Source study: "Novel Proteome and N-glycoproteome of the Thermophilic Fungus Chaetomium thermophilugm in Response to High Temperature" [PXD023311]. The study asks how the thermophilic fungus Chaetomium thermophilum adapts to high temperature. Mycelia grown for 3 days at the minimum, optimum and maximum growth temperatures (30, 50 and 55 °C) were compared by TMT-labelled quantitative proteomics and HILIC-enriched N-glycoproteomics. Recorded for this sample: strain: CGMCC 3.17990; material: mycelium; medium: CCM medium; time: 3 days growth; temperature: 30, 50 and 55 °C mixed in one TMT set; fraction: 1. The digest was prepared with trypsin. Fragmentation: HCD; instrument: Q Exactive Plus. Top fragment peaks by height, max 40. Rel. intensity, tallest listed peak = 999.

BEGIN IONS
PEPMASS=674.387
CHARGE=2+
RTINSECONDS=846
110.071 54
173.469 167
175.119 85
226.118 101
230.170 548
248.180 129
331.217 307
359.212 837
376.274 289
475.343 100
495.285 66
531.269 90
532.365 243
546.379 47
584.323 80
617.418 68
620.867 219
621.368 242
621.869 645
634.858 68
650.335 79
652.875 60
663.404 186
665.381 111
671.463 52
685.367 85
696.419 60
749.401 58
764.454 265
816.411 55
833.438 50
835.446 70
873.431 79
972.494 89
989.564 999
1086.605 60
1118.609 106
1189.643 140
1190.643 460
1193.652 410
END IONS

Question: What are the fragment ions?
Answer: 376.274 y1, 475.343 y2, 532.365 y3, 663.404 y4, 764.454 y5, 989.564 y7, 495.285 y7^2, 359.212 b1, 584.323 b3, 685.367 b4, 816.411 b5, 873.431 b6, 972.494 b7, 331.217 a1, 665.381 precursor-H2O^2, 226.118 internal PQ, 230.170 tag ion

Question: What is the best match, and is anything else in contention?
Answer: (+229.16)-EPQTMGVK(+229.16) (firm, 99%)

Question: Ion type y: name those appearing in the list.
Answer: y1, y2, y3, y4, y5 and y7.

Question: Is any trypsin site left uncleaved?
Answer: It has none.

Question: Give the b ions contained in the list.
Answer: b1, b3, b4, b5, b6 and b7.